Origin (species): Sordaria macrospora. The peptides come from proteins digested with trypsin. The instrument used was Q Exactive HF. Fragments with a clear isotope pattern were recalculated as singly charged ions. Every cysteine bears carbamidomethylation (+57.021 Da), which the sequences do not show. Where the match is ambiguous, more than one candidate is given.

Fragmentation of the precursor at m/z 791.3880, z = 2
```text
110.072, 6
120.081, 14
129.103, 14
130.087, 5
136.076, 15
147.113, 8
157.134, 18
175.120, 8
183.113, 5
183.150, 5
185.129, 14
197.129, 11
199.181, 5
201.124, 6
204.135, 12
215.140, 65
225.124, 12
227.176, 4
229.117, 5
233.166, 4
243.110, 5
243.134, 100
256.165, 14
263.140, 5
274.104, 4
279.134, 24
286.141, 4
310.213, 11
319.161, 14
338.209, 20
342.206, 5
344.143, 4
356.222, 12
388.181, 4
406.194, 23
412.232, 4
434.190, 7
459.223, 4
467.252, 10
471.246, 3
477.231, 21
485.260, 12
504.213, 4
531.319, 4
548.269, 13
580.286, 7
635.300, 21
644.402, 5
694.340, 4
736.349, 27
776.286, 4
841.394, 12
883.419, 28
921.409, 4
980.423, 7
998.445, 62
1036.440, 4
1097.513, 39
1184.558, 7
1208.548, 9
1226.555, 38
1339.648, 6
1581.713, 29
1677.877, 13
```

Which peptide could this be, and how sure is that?
* ELIEVDFTSAASDGK: 99%

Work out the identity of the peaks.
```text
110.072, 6 [unknown]
120.081, 14 [F immonium]
129.103, 14 [y1-H2O]
130.087, 5 [y1-NH3]
136.076, 15 [unknown]
147.113, 8 [y1]
157.134, 18 [unknown]
175.120, 8 [unknown]
183.113, 5 [unknown]
183.150, 5 [unknown]
185.129, 14 [unknown]
197.129, 11 [unknown]
199.181, 5 [LI-CO internal]
201.124, 6 [EV-CO internal]
204.135, 12 [y2]
215.140, 65 [a2]
225.124, 12 [b2-H2O]
227.176, 4 [LI internal]
229.117, 5 [EV internal]
233.166, 4 [unknown]
243.110, 5 [unknown]
243.134, 100 [b2]
256.165, 14 [unknown]
263.140, 5 [unknown]
274.104, 4 [ASD internal]
279.134, 24 [unknown]
286.141, 4 [unknown]
310.213, 11 [unknown]
319.161, 14 [y3]
338.209, 20 [b3-H2O]
342.206, 5 [IEV internal]
344.143, 4 [EVD internal]
356.222, 12 [b3]
388.181, 4 [y4-H2O]
406.194, 23 [y4]
412.232, 4 [unknown]
434.190, 7 [unknown]
459.223, 4 [y5-H2O]
467.252, 10 [b4-H2O]
471.246, 3 [unknown]
477.231, 21 [y5]
485.260, 12 [b4]
504.213, 4 [unknown]
531.319, 4 [unknown]
548.269, 13 [y6]
580.286, 7 [unknown]
635.300, 21 [y7]
644.402, 5 [unknown]
694.340, 4 [unknown]
736.349, 27 [y8]
776.286, 4 [unknown]
841.394, 12 [unknown]
883.419, 28 [y9]
921.409, 4 [unknown]
980.423, 7 [unknown]
998.445, 62 [y10]
1036.440, 4 [unknown]
1097.513, 39 [y11]
1184.558, 7 [unknown]
1208.548, 9 [y12-H2O]
1226.555, 38 [y12]
1339.648, 6 [y13]
1581.713, 29 [unknown]
1677.877, 13 [unknown]
```

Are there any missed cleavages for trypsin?
No site was missed.

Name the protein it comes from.
Metallo-beta-lactamase domain-containing protein (SMACR_07719, A0A8S8ZB48), residues 168 to 182.